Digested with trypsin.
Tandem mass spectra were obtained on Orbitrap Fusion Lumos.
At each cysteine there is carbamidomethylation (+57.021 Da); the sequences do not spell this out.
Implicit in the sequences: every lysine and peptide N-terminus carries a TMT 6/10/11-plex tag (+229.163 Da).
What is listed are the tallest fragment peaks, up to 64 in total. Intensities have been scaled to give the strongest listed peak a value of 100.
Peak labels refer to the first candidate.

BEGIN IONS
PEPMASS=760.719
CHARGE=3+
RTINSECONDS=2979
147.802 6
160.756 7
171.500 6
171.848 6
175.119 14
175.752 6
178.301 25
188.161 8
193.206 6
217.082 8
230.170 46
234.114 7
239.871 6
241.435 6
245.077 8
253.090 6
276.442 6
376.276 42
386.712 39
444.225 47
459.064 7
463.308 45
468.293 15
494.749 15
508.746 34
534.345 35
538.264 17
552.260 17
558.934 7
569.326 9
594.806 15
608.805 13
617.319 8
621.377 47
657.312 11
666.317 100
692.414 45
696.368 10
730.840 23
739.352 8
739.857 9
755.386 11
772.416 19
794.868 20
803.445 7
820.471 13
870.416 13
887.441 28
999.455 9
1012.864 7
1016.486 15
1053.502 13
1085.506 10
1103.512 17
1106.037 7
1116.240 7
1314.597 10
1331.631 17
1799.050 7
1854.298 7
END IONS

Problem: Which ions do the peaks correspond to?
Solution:
| m/z | ion |
|---|---|
| 376.276 | y1+ |
| 463.308 | y2+ |
| 534.345 | y3+ |
| 621.377 | y4+ |
| 692.414 | y5+ |
| 820.471 | y6+ |
| 772.416 | b5+ |
| 386.712 | b5++ |
| 887.441 | b6+ |
| 444.225 | b6++ |
| 1016.486 | b7+ |
| 508.746 | b7++ |
| 1103.512 | b8+ |
| 552.260 | b8++ |
| 608.805 | b9++ |
| 1331.631 | b10+ |
| 666.317 | b10++ |
| 730.840 | b11++ |
| 794.868 | b12++ |
| 803.445 | y6-NH3+ |
| 569.326 | b3-NH3+ |
| 755.386 | b5-NH3+ |
| 870.416 | b6-NH3+ |
| 999.455 | b7-NH3+ |
| 1085.506 | b8-H2O+ |
| 1314.597 | b10-NH3+ |
| 657.312 | b10-H2O++ |
| 217.082 | internal ES |
| 245.077 | internal DE |
| 230.170 | whole tag |

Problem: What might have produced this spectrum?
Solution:
  AREADDESLDEQASASK 99%

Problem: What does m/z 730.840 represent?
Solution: The m/z 730.840 peak is b11++, meaning the first 11 residues (AREADDESLDE), charge 2+.

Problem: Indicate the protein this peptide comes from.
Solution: Cdc42 effector protein 4 (Cdc42ep4, Q9JM96), residues 57 to 73.